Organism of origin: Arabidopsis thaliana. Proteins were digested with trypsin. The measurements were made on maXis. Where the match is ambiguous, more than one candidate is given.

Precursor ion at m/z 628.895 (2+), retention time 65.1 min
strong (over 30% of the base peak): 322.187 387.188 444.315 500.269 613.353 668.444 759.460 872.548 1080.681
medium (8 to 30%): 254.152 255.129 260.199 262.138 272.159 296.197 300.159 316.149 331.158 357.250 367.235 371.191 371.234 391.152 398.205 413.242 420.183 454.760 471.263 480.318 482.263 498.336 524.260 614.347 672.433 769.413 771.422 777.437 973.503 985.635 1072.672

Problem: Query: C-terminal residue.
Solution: K (lysine).

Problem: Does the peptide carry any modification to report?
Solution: No, none.

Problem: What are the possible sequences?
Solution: LASLISLDAILK 99%

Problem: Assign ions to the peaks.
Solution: b3-H2O 254.15 | y2 260.20 | b3 272.16 | internal LDA 300.16 | internal SLD 316.15 | b4-H2O 367.24 | y7-H2O^2+ 371.23 | internal SLDA 387.19 | internal LDAI 413.24 | y4 444.32 | b5-H2O 480.32 | b5 498.34 | y6 672.43 | y7 759.46 | y8 872.55 | y9 985.64 | y10 1072.67